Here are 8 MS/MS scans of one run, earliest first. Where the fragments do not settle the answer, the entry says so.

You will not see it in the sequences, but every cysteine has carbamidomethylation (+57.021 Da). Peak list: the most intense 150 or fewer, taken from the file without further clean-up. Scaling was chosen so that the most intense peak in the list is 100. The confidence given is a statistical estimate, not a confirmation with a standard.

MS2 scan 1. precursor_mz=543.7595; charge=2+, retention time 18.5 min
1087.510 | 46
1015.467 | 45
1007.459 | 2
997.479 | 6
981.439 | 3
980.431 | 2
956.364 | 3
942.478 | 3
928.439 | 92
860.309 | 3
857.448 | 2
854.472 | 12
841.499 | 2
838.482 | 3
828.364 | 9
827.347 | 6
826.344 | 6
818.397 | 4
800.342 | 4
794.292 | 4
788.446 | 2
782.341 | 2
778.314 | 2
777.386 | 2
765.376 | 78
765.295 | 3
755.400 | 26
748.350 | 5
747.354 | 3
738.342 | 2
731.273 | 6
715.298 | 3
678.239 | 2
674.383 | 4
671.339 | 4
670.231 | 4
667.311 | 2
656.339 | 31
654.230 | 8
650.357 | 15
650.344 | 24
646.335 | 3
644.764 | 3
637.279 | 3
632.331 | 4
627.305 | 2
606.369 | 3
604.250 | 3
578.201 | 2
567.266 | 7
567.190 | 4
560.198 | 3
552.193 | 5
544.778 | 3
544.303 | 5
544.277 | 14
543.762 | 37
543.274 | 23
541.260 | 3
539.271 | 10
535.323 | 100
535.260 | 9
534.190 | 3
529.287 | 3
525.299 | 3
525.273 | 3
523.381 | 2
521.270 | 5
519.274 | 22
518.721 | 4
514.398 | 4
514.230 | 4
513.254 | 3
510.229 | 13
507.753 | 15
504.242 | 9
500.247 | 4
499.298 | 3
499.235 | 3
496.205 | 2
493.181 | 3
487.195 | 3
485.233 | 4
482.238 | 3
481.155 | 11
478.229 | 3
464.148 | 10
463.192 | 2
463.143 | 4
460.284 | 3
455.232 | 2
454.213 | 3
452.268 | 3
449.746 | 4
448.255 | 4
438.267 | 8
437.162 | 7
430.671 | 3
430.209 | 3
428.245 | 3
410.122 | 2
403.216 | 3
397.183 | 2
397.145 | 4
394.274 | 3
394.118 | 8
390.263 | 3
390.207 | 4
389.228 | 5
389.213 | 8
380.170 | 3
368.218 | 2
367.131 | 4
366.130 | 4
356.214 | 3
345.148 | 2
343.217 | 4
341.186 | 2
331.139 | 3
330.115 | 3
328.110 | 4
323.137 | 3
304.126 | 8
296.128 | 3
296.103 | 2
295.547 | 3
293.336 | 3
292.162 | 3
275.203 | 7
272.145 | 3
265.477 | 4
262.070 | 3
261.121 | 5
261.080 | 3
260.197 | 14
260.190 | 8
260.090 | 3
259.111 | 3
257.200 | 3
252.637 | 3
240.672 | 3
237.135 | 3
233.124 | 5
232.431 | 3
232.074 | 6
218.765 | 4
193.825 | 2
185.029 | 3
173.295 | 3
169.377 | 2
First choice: ASYDDPYKK
Conf.: firm, 99%
Mods: none
Fragment assignments:
internal PY 261.121
y2 275.203
b3-H2O 304.126
internal SYD 366.130
b4 437.162
y3 438.267
internal SYDD 481.155
y8-H2O++ 499.235
internal DPYK 504.242
b5-H2O 534.190
y4 535.323
b5 552.193
y5-H2O 632.331
y5 650.357
y6-H2O 747.354
y6-NH3 748.350
y6 765.376
b7-H2O 794.292
y7 928.439
y8-H2O 997.479
y8 1015.467

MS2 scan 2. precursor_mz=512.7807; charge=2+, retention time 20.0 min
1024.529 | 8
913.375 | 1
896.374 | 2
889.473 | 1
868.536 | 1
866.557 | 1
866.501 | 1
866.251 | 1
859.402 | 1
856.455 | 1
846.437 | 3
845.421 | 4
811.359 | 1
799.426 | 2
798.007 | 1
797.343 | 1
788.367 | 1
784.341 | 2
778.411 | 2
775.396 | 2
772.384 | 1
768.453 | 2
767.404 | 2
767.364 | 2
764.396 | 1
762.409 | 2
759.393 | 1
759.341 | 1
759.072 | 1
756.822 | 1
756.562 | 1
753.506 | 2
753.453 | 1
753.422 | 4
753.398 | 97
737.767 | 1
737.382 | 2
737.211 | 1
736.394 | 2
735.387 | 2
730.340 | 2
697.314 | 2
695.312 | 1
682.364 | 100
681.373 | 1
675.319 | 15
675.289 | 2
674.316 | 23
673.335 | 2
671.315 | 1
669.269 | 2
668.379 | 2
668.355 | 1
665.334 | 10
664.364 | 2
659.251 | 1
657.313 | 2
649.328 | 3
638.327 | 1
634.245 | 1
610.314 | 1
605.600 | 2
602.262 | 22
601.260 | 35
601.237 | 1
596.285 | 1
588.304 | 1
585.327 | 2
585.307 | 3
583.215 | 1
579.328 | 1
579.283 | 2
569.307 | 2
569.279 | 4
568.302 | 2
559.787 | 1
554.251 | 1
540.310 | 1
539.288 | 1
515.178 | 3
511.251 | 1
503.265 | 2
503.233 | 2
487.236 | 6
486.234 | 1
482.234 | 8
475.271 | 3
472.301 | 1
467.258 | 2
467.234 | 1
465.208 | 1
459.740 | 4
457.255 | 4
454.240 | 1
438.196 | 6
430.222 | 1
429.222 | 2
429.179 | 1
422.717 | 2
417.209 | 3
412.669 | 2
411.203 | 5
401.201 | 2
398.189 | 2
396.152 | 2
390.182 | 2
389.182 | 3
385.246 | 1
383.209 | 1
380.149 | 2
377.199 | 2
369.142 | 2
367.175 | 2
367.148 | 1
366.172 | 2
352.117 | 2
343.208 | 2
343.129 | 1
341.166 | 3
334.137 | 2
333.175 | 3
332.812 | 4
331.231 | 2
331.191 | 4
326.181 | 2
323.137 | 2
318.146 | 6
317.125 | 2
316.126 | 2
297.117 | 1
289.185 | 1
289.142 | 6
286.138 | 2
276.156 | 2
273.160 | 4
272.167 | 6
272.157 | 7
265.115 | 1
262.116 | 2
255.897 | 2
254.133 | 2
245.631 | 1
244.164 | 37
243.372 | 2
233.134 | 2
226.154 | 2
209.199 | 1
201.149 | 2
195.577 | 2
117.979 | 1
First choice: KPPSGSQAPR
Conf.: tentative, 40%
Fragment assignments:
b2 226.154
y2 272.167
y3-NH3 326.181
y3 343.208
b8++ 377.199
b9-NH3++ 417.209
y4-NH3 454.240
b5 467.258
b7-NH3 665.334
b7 682.364
b8-H2O 735.387
b8 753.398

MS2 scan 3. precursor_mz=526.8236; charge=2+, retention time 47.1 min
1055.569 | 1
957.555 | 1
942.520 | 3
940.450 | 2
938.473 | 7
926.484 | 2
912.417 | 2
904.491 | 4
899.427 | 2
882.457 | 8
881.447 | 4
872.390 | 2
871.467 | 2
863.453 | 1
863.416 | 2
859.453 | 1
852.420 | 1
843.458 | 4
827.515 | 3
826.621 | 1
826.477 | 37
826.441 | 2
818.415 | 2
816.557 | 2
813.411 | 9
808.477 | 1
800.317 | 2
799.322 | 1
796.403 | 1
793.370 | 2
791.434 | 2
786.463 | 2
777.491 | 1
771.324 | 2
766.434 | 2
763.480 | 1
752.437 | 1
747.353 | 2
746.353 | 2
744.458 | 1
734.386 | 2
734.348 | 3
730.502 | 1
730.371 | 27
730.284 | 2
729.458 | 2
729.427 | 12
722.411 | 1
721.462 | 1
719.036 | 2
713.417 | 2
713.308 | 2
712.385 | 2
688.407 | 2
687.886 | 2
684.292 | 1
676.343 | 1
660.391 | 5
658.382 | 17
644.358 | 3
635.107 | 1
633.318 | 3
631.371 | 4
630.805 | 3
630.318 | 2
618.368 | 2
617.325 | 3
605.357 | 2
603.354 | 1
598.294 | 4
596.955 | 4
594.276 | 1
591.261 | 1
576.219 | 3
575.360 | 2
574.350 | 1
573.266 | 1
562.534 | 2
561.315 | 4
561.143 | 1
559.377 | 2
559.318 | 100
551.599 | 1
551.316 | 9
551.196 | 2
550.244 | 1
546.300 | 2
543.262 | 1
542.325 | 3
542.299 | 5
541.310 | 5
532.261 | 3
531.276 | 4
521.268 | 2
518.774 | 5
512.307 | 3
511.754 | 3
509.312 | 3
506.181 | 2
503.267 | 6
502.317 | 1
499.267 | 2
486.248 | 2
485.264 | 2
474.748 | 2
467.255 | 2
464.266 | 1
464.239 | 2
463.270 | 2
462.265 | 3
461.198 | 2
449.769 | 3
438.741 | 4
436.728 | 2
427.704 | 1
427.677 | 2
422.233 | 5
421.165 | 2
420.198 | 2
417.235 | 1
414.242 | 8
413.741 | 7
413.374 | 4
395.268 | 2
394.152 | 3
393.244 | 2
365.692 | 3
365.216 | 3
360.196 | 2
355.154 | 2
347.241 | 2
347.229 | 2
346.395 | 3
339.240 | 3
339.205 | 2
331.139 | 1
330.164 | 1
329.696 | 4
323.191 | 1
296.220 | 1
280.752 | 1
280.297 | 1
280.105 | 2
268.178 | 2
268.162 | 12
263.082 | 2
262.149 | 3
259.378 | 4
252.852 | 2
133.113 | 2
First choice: LIPAVPSISR
Conf.: firm, 99%
Mods: none
Fragment assignments:
y2 262.149
y6++ 329.696
y7++ 365.216
b4 395.268
y8++ 413.741
y4 462.265
y4 13C 463.270
y5-H2O 541.310
y5-NH3 542.299
y5 559.318
y6 658.382
y7-NH3 712.385
y7 729.427
y8-H2O 808.477
y8 826.477

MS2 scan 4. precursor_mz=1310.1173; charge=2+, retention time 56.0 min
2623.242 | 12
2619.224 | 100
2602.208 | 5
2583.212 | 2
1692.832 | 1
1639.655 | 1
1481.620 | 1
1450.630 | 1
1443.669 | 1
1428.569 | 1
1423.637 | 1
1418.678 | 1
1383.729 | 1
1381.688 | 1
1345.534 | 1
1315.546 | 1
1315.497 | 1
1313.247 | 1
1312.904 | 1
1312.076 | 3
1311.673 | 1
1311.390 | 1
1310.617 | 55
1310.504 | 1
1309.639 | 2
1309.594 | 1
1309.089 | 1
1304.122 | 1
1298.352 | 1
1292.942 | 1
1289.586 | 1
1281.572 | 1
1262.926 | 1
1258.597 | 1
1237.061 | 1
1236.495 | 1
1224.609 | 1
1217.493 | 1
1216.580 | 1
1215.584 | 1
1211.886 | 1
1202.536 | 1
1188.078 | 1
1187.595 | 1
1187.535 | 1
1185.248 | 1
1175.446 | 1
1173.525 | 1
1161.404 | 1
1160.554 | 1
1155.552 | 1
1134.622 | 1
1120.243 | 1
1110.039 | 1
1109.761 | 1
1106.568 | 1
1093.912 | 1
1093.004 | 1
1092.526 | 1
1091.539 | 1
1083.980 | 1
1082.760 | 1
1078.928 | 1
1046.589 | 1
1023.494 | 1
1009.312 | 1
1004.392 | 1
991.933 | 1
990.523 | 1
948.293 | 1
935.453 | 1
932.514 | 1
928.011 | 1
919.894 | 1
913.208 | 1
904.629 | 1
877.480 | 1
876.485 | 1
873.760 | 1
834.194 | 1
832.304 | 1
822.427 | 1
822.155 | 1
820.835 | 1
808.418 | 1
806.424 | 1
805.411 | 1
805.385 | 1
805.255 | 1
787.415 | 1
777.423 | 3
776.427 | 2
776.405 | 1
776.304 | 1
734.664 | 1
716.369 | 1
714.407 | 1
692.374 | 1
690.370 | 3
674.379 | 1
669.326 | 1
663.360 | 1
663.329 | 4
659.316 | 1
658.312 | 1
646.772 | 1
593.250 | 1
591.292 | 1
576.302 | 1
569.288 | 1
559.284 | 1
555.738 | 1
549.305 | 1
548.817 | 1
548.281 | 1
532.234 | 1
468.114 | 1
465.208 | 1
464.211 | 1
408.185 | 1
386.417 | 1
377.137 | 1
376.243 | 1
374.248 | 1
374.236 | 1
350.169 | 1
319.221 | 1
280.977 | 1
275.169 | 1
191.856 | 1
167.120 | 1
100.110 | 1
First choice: FTSQLLDQGTSQCYDVLSSDVQK
Conf.: tentative, 60%
Fragment assignments:
y2 275.169
y3 374.236
b4 464.211
b5-H2O 559.284
y5 576.302
y6 663.329
b6 690.370
y7 776.427
b7 805.411
y9 990.523
b10 1091.539
b11-H2O 1160.554
b12-NH3 1289.586
y12-H2O 1423.637
precursor 2619.224

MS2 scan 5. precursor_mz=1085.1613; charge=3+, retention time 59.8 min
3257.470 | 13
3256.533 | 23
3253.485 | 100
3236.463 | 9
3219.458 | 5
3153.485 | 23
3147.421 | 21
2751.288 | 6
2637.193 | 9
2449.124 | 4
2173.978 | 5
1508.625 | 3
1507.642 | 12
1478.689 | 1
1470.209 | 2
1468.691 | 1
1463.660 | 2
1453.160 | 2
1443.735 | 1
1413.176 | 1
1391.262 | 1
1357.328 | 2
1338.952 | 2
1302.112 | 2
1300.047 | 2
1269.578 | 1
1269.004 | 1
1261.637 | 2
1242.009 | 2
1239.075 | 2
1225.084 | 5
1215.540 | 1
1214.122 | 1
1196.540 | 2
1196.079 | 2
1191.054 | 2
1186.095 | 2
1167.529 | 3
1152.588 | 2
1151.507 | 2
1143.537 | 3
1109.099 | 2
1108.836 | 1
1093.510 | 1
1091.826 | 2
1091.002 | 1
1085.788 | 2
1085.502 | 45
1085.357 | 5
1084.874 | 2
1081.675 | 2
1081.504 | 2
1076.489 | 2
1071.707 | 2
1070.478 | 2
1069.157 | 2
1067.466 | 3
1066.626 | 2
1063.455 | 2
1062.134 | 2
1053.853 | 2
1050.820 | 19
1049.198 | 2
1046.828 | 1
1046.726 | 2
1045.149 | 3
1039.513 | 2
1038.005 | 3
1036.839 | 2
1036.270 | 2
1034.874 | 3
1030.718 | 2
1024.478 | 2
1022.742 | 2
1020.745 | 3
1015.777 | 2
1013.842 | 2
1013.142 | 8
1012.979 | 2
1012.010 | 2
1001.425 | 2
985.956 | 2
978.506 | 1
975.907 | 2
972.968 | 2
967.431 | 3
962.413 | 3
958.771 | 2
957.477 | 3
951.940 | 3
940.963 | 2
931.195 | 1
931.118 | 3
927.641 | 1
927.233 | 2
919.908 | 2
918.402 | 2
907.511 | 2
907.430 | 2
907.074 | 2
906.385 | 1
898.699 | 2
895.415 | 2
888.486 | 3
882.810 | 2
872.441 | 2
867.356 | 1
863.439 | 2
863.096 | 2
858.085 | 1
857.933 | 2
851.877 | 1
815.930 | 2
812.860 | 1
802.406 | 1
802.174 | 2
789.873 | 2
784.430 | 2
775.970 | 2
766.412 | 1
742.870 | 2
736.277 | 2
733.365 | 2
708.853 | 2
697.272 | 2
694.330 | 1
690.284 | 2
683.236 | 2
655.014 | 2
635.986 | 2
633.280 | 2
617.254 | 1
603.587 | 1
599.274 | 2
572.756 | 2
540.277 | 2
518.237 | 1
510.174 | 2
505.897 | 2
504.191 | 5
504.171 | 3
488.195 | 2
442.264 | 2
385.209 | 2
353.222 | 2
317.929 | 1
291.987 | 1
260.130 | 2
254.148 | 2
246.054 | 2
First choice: TDTGEITSYITEDDVVYRPGDCVYIESR
Conf.: tentative, 60%
Fragment assignments:
b5 504.191
b6-H2O 599.274
y6 766.412
y26+++ 1013.142
b10 1081.504
y19++ 1143.537
y20++ 1225.084
y25++ 1468.691
y20 2449.124
y22 2637.193
precursor 3253.485

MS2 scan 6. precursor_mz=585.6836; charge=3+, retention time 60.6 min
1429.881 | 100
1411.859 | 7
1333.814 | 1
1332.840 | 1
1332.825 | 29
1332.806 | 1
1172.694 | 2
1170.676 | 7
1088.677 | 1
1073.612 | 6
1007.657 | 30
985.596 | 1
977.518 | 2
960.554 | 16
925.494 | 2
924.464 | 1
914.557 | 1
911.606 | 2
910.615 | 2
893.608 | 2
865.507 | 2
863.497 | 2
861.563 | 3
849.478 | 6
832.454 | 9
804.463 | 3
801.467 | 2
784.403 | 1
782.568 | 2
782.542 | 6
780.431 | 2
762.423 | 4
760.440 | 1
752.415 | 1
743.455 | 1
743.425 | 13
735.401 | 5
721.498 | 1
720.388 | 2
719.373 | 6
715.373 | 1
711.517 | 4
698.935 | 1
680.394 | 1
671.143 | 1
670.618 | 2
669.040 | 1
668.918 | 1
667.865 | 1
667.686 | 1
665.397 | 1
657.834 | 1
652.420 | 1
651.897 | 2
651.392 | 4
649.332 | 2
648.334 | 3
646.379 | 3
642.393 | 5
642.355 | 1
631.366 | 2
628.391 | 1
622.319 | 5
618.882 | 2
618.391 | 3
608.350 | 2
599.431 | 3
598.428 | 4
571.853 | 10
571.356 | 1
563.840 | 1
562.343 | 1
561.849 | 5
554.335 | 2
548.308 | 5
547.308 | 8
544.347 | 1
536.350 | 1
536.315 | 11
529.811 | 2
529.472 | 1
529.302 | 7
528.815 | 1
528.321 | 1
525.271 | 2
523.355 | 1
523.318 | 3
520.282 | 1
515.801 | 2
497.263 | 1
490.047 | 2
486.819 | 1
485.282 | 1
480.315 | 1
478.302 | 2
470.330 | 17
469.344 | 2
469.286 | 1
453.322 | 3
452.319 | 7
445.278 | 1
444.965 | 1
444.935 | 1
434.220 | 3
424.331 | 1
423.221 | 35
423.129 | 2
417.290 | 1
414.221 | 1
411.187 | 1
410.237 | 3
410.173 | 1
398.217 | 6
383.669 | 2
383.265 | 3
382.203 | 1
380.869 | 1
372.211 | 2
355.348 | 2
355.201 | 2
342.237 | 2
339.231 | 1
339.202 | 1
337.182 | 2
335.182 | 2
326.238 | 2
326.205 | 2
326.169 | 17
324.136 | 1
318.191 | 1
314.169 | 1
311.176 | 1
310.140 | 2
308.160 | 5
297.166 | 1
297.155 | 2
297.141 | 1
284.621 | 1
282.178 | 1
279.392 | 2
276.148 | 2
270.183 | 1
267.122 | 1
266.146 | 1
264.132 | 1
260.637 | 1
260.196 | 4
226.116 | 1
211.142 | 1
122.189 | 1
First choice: DPLPPLDPQAIKPILK
Conf.: firm, 99%
Mods: none
Fragment assignments:
internal PL 211.142
internal PQ 226.116
y2 260.196
internal PQA 297.155
b3-H2O 308.160
b3 326.169
y7-NH3++ 383.265
internal PQAI 410.237
b4 423.221
y4 470.330
b5 520.282
y10++ 561.849
y5 598.428
y5 13C 599.431
y11++ 618.391
internal PLDPQA 622.319
internal PPLDPQ 648.334
internal PPLDPQ 13C 649.332
y6 711.517
y7 782.542
y8 910.615
y9 1007.657
y12 1332.825
y13-H2O 1411.859
y13 1429.881

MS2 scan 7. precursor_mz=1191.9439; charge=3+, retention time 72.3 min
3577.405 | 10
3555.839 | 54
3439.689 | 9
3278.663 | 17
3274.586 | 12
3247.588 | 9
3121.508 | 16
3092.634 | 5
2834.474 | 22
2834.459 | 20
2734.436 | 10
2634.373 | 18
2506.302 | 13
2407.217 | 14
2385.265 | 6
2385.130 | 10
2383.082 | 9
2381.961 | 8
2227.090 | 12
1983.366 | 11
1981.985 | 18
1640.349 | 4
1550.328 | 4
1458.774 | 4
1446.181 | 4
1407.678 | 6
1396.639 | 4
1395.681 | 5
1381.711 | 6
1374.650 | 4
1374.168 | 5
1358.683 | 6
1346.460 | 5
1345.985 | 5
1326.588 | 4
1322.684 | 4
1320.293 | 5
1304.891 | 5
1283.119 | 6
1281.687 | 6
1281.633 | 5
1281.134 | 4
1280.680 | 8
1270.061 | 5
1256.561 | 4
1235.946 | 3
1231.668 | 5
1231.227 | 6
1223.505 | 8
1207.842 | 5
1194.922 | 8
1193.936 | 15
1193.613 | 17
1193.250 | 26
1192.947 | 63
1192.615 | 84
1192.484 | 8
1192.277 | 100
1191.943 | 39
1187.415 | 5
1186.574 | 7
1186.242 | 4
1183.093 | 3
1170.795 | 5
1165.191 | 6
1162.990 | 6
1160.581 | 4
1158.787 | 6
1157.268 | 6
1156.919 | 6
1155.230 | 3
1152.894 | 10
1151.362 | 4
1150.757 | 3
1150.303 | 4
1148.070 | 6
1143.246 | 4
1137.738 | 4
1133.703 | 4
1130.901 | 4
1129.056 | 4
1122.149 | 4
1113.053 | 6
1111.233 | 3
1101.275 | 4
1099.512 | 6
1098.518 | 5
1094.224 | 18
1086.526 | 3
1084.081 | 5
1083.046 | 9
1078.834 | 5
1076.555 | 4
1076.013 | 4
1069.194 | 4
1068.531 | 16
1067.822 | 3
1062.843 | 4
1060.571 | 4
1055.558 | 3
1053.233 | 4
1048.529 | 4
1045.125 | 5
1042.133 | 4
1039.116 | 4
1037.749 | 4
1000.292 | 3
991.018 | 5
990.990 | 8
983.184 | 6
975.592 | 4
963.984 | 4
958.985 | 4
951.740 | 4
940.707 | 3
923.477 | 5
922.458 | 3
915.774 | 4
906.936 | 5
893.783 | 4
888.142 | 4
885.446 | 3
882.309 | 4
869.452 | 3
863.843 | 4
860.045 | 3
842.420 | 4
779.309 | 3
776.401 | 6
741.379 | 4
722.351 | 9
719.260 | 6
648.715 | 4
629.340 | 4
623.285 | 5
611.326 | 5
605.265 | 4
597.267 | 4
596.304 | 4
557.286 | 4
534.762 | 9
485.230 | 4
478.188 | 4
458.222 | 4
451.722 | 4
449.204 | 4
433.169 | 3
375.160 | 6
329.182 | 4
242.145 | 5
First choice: FFTSGTVTVQVLEAIPTSGLTAADVPALVDTCHR
Conf.: tentative, 60%
Fragment assignments:
y9++ 534.762
b6-H2O 623.285
b7-H2O 722.351
b9-H2O 922.458
y19++ 990.990
b10 1068.531
y21++ 1083.046
precursor+++ 1191.943
precursor+++ 13C 1192.277
precursor+++ 13C2 1192.615
precursor+++ 13C3 1192.947
b12 1280.680
b12 13C 1281.687
y26-NH3++ 1358.683
y13-NH3 1407.678
y28-NH3++ 1458.774
y32++ 1640.349
b24 2407.217
b25 2506.302
y25 2634.373
y27 2834.474

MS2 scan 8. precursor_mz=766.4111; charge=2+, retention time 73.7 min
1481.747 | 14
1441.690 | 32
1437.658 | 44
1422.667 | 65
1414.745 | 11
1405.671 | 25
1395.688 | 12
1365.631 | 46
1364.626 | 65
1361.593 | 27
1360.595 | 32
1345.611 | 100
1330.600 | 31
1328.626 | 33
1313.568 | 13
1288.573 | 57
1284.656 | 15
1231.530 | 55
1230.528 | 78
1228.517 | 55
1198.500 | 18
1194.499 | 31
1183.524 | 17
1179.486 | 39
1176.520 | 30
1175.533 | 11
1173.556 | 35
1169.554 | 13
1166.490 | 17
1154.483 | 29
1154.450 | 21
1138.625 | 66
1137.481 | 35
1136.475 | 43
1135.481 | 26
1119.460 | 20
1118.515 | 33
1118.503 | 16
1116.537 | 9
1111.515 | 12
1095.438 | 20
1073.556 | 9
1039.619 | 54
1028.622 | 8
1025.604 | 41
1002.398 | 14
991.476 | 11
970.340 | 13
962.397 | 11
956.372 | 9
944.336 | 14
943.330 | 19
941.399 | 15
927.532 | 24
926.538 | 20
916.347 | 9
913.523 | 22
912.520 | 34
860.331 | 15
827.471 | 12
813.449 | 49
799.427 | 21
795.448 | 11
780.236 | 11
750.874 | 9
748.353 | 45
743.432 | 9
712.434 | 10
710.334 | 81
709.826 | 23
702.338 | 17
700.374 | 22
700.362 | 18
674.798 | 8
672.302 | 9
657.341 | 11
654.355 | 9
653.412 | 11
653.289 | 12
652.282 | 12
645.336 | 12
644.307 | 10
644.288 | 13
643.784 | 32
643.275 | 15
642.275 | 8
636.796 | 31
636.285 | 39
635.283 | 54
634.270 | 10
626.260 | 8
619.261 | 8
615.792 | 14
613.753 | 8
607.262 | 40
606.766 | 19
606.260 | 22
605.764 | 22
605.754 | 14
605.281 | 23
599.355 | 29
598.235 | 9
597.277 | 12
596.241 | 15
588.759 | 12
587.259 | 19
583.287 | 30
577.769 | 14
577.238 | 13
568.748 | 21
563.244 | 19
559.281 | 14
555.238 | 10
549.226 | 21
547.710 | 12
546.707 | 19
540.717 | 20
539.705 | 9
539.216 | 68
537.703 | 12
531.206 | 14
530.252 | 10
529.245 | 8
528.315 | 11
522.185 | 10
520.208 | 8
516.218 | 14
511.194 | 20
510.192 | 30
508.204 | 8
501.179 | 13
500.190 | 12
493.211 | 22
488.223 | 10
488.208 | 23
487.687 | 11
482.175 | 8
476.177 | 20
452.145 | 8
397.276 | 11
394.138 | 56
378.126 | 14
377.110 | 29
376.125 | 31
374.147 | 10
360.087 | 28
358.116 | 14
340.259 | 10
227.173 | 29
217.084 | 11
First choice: ILLGPFADVLVCNT
Conf.: good, 90%
Mods: only the fixed ones
Fragment assignments:
y2-NH3 217.084
b2 227.173
b3 340.259
y3-H2O 376.125
y3-NH3 377.110
y3 394.138
b4 397.276
y4-NH3 476.177
y4 493.211
b7 712.434
b8 827.471
b9 926.538
b10 1039.619
y10-NH3 1118.515
y11-NH3 1175.533

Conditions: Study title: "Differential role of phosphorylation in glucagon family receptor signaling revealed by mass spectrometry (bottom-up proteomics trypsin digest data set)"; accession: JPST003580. Organism: Homo sapiens. Experimental condition: strain: FreeStyle 293-F; material: cells; treatment: biotinylated GCGR agonist; dose: 1 µM; time: 10 min. enzyme=trypsin.